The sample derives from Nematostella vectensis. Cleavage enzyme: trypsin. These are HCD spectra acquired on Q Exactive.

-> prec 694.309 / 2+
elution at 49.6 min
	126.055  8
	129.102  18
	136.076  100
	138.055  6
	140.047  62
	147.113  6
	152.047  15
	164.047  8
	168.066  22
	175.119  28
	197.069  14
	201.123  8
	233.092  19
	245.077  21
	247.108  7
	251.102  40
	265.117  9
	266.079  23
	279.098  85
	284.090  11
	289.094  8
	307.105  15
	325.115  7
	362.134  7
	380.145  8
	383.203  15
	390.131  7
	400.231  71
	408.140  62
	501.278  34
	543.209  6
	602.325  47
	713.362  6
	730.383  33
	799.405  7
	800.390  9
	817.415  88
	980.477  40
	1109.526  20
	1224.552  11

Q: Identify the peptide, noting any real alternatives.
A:
1) YDEYSQTTPQR, 0.99

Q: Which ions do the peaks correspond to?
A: 136.076 immonium Y; 175.119 y1; 245.077 internal DE; 251.102 a2; 279.098 b2; 380.145 a3; 383.203 y3-NH3; 390.131 b3-H2O; 400.231 y3; 408.140 b3; 501.278 y4; 602.325 y5; 713.362 y6-NH3; 730.383 y6; 799.405 y7-H2O; 800.390 y7-NH3; 817.415 y7; 980.477 y8; 1109.526 y9; 1224.552 y10